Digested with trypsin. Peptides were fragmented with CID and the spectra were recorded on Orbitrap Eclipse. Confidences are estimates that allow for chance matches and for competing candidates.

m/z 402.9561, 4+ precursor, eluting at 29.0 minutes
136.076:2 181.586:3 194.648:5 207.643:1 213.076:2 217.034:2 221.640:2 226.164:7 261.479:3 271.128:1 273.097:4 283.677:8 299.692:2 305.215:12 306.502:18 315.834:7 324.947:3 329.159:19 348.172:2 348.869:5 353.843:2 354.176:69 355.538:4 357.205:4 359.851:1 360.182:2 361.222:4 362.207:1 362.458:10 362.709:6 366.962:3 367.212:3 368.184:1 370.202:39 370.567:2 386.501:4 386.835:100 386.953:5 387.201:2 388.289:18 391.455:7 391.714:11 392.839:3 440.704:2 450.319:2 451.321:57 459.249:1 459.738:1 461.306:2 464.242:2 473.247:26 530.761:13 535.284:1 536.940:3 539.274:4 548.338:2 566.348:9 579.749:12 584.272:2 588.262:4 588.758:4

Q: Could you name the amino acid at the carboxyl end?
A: Lysine, written K.

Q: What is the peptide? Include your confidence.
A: (tmtpro)-HRDS(ph)YDK(tmtpro) (99%)

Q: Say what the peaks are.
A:
- y1, 451.321
- y1(2+), 226.164
- y2, 566.348
- y2(2+), 283.677
- y6(2+), 584.272
- b1(2+), 221.640
- b2(2+), 299.692
- b3(2+), 357.205
- b4(2+), 440.704
- b6(2+), 579.749
- b6(3+), 386.835
- y2-H2O, 548.338
- y6-H3PO4(2+), 535.284
- b4-H3PO4(2+), 391.714
- b5-H3PO4(2+), 473.247
- b6-H3PO4(2+), 530.761
- prec(3+), 536.940
- imm. Y, 136.076
- cleaved tag, 305.215

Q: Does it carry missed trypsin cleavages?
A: Missed sites: 1, after R2.

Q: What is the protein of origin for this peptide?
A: RNA-binding protein, putative (PF3D7_1110400, Q8IIQ7), residues 1334 to 1340.

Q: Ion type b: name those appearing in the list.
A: b1, b2, b3, b4 and b6.